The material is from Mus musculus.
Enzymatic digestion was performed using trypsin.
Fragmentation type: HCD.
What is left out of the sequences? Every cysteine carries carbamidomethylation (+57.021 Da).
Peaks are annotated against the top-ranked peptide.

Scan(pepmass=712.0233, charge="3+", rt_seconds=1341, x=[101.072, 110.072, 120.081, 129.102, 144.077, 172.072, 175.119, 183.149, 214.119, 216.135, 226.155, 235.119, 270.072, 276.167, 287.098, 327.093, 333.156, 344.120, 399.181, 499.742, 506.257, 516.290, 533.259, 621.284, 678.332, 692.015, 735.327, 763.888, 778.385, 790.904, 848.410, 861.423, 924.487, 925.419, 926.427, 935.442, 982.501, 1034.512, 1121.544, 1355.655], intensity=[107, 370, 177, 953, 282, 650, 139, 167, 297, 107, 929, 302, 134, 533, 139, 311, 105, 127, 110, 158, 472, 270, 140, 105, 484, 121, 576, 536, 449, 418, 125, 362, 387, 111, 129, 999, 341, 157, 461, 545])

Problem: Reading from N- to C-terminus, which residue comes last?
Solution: Arginine [R].

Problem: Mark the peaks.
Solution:
y(1) 175.119
y(2) 276.167
y(4) 506.257
y(5) 621.284
y(6) 735.327
y(7) 848.410
y(8) 935.442
y(9) 1034.512
y(10) 1121.544
y(12) 1355.655
y(12)++ 678.332
y(14)++ 790.904
y(17)++ 924.487
b(1) 172.072
b(2) 287.098
b(3) 344.120
b(2)-NH3 270.072
b(3)-NH3 327.093
a(1) 144.077
int. PK 226.155
int. PH 235.119
imm(Q) 101.072
imm(H) 110.072

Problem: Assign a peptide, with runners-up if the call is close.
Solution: (+43.01)-QDGPLPKPHSVSLNDTETR
Probability: 85%

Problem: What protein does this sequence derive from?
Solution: Vesicle-associated membrane protein-associated protein A (Vapa, Q9WV55), residues 155 to 173.

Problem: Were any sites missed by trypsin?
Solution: None were missed.